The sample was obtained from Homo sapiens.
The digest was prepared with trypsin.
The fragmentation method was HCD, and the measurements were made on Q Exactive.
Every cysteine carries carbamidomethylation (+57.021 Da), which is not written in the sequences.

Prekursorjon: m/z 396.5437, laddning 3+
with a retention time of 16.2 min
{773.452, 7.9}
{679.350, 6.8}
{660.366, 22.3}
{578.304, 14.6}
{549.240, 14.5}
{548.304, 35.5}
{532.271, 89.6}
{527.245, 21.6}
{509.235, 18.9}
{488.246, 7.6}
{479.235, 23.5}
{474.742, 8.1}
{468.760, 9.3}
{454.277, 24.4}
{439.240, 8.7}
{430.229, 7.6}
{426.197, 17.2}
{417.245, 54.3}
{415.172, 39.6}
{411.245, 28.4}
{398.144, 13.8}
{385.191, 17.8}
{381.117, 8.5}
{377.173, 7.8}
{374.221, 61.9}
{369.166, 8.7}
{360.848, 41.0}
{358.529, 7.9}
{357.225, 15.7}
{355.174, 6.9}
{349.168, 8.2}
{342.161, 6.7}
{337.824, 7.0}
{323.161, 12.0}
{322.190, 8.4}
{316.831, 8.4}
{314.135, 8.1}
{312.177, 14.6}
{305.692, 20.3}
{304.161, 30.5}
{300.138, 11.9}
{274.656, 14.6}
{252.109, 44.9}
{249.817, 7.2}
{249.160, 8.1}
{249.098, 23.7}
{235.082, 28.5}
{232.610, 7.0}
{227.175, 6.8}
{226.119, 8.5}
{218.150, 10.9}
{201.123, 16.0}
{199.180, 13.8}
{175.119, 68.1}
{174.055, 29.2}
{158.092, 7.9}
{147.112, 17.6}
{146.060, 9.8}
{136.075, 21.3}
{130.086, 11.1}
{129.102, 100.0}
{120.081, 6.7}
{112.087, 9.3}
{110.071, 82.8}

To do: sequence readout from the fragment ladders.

Precursor (3+) at m/z 396.5437: neutral mass 1186.609 Da.

y ions in order from the C-terminus, measured from water plus a proton (19.018):
y1 175.119: +156.101 = R
y2 304.161: +129.042 = E
y3 417.245: +113.084 = L/I
y4 532.271: +115.026 = D
y5 660.366: +128.095 = K
y6 773.452: +113.086 = L/I
Difference between MH+ and the last y ion: 414.16 = a gap, left open

With a proton (1.007) as the starting point, the b ladder from the N-terminus reads:
b2 252.109: +251.102 = a gap (could be H + N, in either order)
b3 415.172: +163.063 = Y

Partial sequence: <gap 251.102>YLKDLER. Any L could be I.

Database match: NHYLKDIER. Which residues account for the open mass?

The gap of 251.102 is NH, calculated 251.102.
Calculated mass 1186.609 Da; observed 1186.609 Da.

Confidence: 99%
Identified fragments:
Imm-H: 110.07
Imm-R-NH3: 112.09
Imm-Y: 136.08
y1-NH3: 158.09
y1: 175.12
b2-NH3: 235.08
b2: 252.11
y2: 304.16
y8^3: 358.53
b3-NH3: 398.14
b3: 415.17
y3: 417.25
y7^2: 468.76
y4: 532.27
y5: 660.37
y6: 773.45